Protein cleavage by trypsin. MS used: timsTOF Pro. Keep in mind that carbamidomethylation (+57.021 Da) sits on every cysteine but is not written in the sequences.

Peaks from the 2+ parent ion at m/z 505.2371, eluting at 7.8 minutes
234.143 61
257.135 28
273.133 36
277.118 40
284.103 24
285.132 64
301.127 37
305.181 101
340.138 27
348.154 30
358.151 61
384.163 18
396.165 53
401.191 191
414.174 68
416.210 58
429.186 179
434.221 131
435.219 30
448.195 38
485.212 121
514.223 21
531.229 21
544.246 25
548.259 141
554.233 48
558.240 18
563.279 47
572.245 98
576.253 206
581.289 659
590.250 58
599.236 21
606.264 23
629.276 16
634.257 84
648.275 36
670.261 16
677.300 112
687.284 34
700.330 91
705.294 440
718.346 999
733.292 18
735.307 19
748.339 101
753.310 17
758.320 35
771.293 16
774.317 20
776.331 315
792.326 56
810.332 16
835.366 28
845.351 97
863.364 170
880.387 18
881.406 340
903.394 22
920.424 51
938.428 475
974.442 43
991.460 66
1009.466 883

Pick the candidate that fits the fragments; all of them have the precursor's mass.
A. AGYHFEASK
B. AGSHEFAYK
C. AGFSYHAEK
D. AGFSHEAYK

Answer: A
Matched fragment ions of the b and y series: 12 for A, 4 for B, 3 for C and 4 for D.

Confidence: almost certain, 99%
Peak identities:
| m/z | ion |
|---|---|
| 234.143 | y2 |
| 305.181 | y3 |
| 434.221 | y4 |
| 581.289 | y5 |
| 718.346 | y6 |
| 881.406 | y7 |
| 938.428 | y8 |
| 429.186 | b4 |
| 576.253 | b5 |
| 705.294 | b6 |
| 776.331 | b7 |
| 863.364 | b8 |
| 416.210 | y4-H2O |
| 563.279 | y5-H2O |
| 700.330 | y6-H2O |
| 920.424 | y8-H2O |
| 558.240 | b5-H2O |
| 687.284 | b6-H2O |
| 758.320 | b7-H2O |
| 845.351 | b8-H2O |
| 401.191 | a4 |
| 548.259 | a5 |
| 677.300 | a6 |
| 748.339 | a7 |
| 835.366 | a8 |
| 1009.466 | precursor |
| 273.133 | int. YH-CO |
| 277.118 | int. FE |
| 285.132 | int. HF |
| 301.127 | int. YH |
| 348.154 | int. FEA |
| 358.151 | int. GYH |
| 396.165 | int. HFE-H2O |
| 414.174 | int. HFE |
| 448.195 | int. YHF |
| 485.212 | int. HFEA |